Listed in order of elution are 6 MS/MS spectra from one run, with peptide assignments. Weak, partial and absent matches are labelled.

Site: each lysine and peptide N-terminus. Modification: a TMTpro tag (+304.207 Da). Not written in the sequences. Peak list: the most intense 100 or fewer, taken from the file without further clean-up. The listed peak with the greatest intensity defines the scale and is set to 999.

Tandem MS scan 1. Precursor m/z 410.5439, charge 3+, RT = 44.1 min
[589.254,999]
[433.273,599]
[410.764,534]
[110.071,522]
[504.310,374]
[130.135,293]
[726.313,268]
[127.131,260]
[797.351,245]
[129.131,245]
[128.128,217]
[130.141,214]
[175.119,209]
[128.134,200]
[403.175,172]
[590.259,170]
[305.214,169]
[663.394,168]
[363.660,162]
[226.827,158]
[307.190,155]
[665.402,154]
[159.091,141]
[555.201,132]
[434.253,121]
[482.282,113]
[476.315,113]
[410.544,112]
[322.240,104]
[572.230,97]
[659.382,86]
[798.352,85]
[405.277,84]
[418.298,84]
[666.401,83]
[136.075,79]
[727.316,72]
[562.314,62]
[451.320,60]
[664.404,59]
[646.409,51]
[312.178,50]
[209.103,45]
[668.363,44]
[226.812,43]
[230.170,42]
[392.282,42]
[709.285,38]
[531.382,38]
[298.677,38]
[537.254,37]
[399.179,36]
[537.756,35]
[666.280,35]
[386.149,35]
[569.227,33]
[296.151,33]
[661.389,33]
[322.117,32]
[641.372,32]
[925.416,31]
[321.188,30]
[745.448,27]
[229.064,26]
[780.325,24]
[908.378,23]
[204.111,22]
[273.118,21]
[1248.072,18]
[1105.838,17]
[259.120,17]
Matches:
- QAHWN(-17.03)MR [70%]
Peak assignments: 589.254 y4; 433.273 b1; 110.071 imm H; 504.310 b2; 130.135 tag reporter; 726.313 y5; 127.131 tag reporter; 797.351 y6; 129.131 tag reporter; 128.128 tag reporter; 130.141 tag reporter; 175.119 y1; 128.134 tag reporter; 403.175 y3; 590.259 y4 M+1; 305.214 cleaved tag; 363.660 y5^2; 159.091 imm W; 476.315 a2; 410.544 parent^3; 572.230 y4-NH3; 798.352 y6 M+1; 405.277 a1; 727.316 y5 M+1; 209.103 internal AH; 709.285 y5-NH3; 399.179 y6^2; 386.149 y3-NH3; 641.372 b3; 321.188 b3^2; 229.064 internal N(-17.03)M; 780.325 y6-NH3

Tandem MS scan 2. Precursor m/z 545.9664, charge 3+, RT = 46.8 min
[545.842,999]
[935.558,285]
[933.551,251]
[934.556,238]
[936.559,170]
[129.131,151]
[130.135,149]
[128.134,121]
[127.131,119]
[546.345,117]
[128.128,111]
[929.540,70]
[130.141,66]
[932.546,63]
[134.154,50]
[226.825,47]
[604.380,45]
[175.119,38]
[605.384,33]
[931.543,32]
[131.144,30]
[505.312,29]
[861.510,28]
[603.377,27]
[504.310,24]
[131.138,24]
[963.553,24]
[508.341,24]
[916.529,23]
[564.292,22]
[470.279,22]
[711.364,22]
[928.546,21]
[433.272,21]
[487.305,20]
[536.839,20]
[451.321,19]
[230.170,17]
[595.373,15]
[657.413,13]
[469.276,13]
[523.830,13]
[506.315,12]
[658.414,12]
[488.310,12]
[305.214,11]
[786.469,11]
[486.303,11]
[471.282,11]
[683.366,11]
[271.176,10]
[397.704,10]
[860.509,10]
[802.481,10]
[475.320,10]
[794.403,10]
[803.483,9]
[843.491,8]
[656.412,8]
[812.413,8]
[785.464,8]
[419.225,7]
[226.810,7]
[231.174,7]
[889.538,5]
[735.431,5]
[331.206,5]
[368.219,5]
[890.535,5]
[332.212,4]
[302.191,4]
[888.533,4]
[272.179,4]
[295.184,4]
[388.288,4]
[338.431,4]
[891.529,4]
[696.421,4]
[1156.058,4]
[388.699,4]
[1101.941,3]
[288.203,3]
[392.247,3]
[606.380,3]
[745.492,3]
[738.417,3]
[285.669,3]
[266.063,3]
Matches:
- SN(+0.98)GFTAGTSGK [90%]
Calculated mass: 1634.8761 Da | Explained intensity: 25% | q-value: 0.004
Peak assignments: 129.131 tag reporter; 130.135 tag reporter; 128.134 tag reporter; 127.131 tag reporter; 128.128 tag reporter; 130.141 tag reporter; 134.154 tag reporter; 131.144 tag reporter; 131.138 tag reporter; 508.341 y2; 564.292 b3; 711.364 b4; 451.321 y1; 595.373 y3; 305.214 cleaved tag; 683.366 a4; 794.403 b5-H2O; 812.413 b5; 735.431 y5-H2O; 368.219 y5-H2O^2; 696.421 y4; 392.247 b1

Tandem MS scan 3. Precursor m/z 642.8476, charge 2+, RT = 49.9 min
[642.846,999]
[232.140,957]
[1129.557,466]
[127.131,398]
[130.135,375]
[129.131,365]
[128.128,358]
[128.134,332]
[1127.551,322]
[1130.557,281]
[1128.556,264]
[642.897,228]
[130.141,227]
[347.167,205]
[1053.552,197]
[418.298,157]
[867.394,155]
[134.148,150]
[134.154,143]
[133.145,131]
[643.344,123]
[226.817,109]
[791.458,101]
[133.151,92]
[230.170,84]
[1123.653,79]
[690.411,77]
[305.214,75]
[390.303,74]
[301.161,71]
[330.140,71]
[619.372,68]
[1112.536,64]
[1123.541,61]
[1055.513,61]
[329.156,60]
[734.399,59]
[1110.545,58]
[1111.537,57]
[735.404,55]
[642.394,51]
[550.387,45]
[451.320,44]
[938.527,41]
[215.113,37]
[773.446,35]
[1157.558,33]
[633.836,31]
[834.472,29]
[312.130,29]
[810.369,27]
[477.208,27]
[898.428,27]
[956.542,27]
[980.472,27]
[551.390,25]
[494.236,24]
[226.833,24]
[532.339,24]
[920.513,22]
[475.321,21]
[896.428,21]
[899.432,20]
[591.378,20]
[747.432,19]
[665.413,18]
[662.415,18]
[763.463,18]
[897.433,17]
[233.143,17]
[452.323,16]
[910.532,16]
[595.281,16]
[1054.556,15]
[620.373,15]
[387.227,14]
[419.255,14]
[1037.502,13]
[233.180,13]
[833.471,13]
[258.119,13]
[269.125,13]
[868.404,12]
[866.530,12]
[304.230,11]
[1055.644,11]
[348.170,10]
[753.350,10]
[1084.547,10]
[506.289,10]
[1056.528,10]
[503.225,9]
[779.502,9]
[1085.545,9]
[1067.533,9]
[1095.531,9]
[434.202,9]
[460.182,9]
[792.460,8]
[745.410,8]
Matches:
- IGGSATFN(+0.98)GR [99%]
Calculated mass: 1283.6795 Da | Explained intensity: 68% | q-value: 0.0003
Peak assignments: 642.846 parent^2; 232.140 y2; 127.131 tag reporter; 130.135 tag reporter; 129.131 tag reporter; 128.128 tag reporter; 128.134 tag reporter; 130.141 tag reporter; 347.167 y3; 1053.552 b8; 418.298 b1; 867.394 y9; 134.148 tag reporter; 134.154 tag reporter; 133.145 tag reporter; 643.344 parent^2 M+1; 791.458 b6; 133.151 tag reporter; 690.411 b5; 305.214 cleaved tag; 390.303 a1; 330.140 y3-NH3; 619.372 b4; 329.156 y3-H2O; 938.527 b7; 215.113 y2-NH3; 773.446 b6-H2O; 633.836 parent-H2O^2; 810.369 y8; 477.208 y4-NH3; 494.236 y4; 532.339 b3; 920.513 b7-H2O; 475.321 b2; 591.378 a4; 662.415 a5; 763.463 a6; 233.143 y2 M+1; 910.532 a7; 595.281 y5; 1054.556 b8 M+1; 620.373 b4 M+1; 868.404 y9 M+1; 348.170 y3 M+1; 753.350 y7; 434.202 y9^2; 792.460 b6 M+1

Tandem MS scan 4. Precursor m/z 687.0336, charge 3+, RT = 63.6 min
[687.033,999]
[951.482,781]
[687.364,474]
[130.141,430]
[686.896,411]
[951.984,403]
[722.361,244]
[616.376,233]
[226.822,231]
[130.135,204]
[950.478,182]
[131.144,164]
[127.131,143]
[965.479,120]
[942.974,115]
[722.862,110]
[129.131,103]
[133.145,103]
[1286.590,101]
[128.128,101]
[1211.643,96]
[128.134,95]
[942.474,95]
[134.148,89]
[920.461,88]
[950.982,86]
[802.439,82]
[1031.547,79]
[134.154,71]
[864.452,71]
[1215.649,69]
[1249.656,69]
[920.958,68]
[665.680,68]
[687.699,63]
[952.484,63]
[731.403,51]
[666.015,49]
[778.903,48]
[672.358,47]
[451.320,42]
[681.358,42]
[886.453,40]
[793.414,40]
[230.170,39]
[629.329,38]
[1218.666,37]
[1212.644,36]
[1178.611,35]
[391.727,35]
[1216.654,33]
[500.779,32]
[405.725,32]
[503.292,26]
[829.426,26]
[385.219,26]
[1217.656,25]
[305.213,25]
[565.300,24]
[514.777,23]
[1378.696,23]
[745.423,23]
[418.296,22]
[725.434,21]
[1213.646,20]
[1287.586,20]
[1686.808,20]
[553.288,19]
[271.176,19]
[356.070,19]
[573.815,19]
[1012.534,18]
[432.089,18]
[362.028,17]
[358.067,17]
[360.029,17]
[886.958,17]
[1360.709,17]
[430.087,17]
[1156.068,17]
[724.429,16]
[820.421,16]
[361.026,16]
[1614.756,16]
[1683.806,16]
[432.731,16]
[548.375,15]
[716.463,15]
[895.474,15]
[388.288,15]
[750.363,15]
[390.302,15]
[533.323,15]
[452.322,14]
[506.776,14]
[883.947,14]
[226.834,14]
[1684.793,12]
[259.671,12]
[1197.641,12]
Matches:
- GRYQ(+0.98)AFTQADLTNLR [98%]
Calculated mass: 2058.0819 Da | Explained intensity: 53% | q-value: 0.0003
Peak assignments: 687.033 parent^3; 687.364 parent^3 M+1; 130.141 tag reporter; 722.361 b10^2; 616.376 y5; 130.135 tag reporter; 131.144 tag reporter; 127.131 tag reporter; 722.862 b10^2 M+1; 129.131 tag reporter; 133.145 tag reporter; 128.128 tag reporter; 128.134 tag reporter; 134.148 tag reporter; 802.439 y7; 1031.547 y9; 134.154 tag reporter; 864.452 b5-NH3; 1249.656 y11; 687.699 parent^3 M+2; 731.403 y6; 778.903 b11^2; 681.358 parent-NH3^3; 886.453 b13^2; 793.414 b4-NH3; 629.329 b8^2; 1178.611 y10; 405.725 b4^2; 503.292 y4; 829.426 b12^2; 385.219 y3-NH3; 305.213 cleaved tag; 565.300 b7^2; 514.777 b6^2; 1378.696 y12; 271.176 y2-NH3; 886.958 b13^2 M+1; 820.421 b12-H2O^2; 432.731 b5-NH3^2; 259.671 b2^2

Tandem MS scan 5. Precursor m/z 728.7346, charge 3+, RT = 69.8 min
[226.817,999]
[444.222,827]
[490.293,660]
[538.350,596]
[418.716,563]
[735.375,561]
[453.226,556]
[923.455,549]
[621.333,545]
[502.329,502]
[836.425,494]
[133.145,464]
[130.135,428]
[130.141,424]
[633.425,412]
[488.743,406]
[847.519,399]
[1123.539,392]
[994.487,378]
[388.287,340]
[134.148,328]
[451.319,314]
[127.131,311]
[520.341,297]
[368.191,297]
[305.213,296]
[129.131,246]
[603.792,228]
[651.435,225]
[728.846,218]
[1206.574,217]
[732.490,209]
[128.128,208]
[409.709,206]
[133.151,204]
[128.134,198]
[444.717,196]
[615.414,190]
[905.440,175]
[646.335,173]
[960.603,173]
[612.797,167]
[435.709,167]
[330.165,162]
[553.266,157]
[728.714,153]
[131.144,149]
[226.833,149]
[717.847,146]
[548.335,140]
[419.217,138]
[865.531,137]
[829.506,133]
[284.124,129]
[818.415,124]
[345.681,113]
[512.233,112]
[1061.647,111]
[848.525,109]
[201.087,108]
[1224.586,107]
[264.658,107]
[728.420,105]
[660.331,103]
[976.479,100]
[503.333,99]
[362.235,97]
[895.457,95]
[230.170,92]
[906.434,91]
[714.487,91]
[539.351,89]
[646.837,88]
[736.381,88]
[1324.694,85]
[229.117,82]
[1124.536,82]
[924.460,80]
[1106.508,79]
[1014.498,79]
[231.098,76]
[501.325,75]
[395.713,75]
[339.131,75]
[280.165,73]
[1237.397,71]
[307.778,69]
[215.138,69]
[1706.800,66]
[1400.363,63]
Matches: unknown

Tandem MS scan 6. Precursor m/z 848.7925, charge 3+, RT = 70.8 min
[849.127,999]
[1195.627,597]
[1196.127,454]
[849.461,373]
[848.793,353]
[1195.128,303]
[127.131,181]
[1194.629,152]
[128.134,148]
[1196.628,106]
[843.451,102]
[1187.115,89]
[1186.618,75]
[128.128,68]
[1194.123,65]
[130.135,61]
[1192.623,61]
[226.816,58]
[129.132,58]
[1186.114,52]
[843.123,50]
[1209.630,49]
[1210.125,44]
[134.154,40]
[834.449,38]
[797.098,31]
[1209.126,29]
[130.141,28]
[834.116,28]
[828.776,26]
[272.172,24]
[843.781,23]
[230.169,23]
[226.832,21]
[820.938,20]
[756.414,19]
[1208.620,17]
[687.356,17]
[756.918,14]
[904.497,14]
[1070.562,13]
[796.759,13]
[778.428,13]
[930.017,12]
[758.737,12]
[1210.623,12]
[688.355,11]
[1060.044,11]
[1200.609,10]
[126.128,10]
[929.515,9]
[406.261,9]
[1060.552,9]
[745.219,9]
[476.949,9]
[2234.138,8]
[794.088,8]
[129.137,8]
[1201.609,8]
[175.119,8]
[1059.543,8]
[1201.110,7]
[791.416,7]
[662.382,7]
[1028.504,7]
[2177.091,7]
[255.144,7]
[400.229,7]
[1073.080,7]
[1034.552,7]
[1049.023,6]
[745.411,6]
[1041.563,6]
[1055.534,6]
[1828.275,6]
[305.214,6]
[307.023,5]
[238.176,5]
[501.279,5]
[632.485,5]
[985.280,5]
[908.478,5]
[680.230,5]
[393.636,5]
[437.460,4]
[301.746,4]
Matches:
- TQQIEELQKEWTQPR with a sodium ion in place of a proton (+21.982 Da) (unlocalised) [40%]
Peak assignments: 849.127 parent^3 M+1; 849.461 parent^3 M+2; 848.793 parent^3; 127.131 tag reporter; 128.134 tag reporter; 843.451 parent-NH3^3 M+1; 128.128 tag reporter; 130.135 tag reporter; 129.132 tag reporter; 843.123 parent-NH3^3; 134.154 tag reporter; 130.141 tag reporter; 272.172 y2; 843.781 parent-NH3^3 M+2; 820.938 y10^2; 756.414 y9^2; 687.356 y5; 756.918 y9^2 M+1; 904.497 b5; 930.017 b10^2 M+1; 688.355 y5 M+1; 126.128 tag reporter; 929.515 b10^2; 406.261 b1; 129.137 tag reporter; 175.119 y1; 662.382 b3; 255.144 y2-NH3; 400.229 y3; 1073.080 b12^2; 305.214 cleaved tag; 501.279 y4

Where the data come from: Digest: trypsin. Measured on Orbitrap Fusion Lumos.